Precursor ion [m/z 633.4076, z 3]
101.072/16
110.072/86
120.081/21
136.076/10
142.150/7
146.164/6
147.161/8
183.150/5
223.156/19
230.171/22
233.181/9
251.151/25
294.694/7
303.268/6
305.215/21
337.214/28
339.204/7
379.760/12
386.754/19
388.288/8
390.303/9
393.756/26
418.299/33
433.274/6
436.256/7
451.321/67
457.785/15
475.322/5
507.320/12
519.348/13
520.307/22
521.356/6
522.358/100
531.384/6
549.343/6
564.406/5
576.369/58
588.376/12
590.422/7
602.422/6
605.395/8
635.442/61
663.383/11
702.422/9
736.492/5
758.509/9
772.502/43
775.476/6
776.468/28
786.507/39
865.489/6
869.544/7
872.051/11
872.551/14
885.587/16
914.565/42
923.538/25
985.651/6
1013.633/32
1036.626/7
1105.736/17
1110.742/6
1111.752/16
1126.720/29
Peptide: [+304.2071]-LTGPIQVIHLAK[+304.2071]
Estimated probability: 99%
PTMs: a TMTpro tag on the N-terminus and a TMTpro tag on K12
Precursor error: -0.0 ppm
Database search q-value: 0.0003
Protein match: FYN-binding protein 1 (FYB1, O15117)
Organism: Homo sapiens
Precursor neutral mass: 1897.201 Da
Residues whose order the peaks leave open: P4-I5
Peak assignments: 522.358 y2; 110.072 imm(H); 451.321 y1; 635.442 y3; 576.369 b3; 772.502 y4; 914.565 b6; 786.507 b5; 418.299 b1; 1013.633 b7; 1126.720 b8; 251.151 int(IH); 305.215 cleaved tag; 223.156 int(IH-CO); 386.754 y4 2+; 885.587 y5; 101.072 imm(Q); 519.348 b2; 390.303 a1; 758.509 a5; 339.204 int(PIQ)
Further peaks fit a co-eluting peptide: [+304.2071]-MIGGLFIYNHK[+304.2071] [z=3] - 549.343 b2; 588.376 y2; 663.383 b4; 702.422 y3; 776.468 b5; 865.489 y4; 923.538 b6; 1036.626 b7

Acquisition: Source organism: Homo sapiens. The sample: material: cells; health: childhood B cell precursor acute lymphoblastic leukemia; extract: soluble protein after heat treatment; fraction: 57. Proteolysis: trypsin. Fragment spectra were generated by HCD and measured on Q Exactive HF.